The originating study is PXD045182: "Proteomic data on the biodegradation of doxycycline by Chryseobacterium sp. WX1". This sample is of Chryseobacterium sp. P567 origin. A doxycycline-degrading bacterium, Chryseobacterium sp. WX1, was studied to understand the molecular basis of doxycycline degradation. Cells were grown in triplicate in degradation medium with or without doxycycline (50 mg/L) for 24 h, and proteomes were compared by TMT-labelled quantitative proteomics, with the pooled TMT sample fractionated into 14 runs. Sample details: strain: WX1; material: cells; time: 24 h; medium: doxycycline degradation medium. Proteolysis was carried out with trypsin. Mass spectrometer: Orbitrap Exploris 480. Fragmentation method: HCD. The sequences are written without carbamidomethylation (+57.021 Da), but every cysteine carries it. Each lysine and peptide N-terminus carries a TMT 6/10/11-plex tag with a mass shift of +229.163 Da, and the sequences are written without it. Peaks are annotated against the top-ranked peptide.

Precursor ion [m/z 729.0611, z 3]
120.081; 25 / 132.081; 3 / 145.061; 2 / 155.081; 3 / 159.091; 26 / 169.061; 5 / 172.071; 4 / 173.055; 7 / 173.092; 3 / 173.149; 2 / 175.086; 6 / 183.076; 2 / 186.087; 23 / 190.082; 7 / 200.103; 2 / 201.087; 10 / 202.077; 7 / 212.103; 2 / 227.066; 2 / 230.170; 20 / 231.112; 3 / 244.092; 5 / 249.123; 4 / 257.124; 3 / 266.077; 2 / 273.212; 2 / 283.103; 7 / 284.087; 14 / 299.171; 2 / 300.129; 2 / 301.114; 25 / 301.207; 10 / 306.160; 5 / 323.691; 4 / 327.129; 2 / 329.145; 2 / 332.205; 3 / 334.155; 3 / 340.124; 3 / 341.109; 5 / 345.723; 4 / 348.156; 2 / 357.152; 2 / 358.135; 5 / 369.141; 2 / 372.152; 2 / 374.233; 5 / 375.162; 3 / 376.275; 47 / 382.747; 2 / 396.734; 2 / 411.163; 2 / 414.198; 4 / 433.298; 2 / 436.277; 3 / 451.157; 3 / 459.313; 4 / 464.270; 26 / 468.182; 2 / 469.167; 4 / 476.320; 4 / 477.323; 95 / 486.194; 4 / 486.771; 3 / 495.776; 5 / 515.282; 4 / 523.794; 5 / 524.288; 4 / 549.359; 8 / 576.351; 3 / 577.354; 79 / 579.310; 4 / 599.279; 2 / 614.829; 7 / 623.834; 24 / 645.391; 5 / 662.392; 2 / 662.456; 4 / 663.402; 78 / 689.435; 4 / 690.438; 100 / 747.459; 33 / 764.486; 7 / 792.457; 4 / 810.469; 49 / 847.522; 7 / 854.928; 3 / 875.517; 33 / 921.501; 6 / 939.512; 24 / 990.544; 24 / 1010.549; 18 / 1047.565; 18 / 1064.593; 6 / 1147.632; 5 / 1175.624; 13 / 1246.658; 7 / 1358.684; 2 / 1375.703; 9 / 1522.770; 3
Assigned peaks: 120.08 (F immonium); 145.06 (internal DG-CO); 159.09 (W immonium); 173.06 (internal DG); 173.09 (internal AE-CO); 183.08 (internal AE-H2O); 186.09 (internal GQ); 200.10 (internal QA); 201.09 (internal AE); 230.17 (tag ion); 244.09 (internal QD); 257.12 (internal GQA); 273.21 (a1); 299.17 (internal LGQ); 301.11 (internal GQD); 301.21 (b1); 306.16 (internal FW-CO); 323.69 (y3-NH3++); 329.15 (internal QAE); 332.21 (y3++); 334.16 (internal FW); 348.16 (internal AEF); 358.14 (internal GQDG); 372.15 (internal DGQA); 376.28 (y1); 396.73 (y4-H2O++); 414.20 (internal LGQD); 436.28 (a2); 459.31 (y2-H2O); 464.27 (b2); 477.32 (y2); 549.36 (a3); 577.35 (b3); 645.39 (y3-H2O); 663.40 (y3); 690.44 (b4); 747.46 (b5); 792.46 (y4-H2O); 810.47 (y4); 847.52 (a6); 875.52 (b6); 921.50 (y5-H2O); 939.51 (y5); 990.54 (b7); 1010.55 (y6); 1047.57 (b8); 1147.63 (a9); 1175.62 (b9); 1246.66 (b10); 1358.68 (b11-NH3); 1375.70 (b11); 1522.77 (b12)
Potential peptides: {"AYLLGQDGQAEFWTK": "99%"}
Modified residues: only the fixed ones
Molecular formula: C96[13C]8H155N21[15N]2O28
Cleavages seen: 14 of 14
Source protein: Copper-binding protein MbnP-like domain-containing protein (EU348_12590, A0A411DNM6)
Observed mass: 2184.161 Da
Order not shown by the fragments: none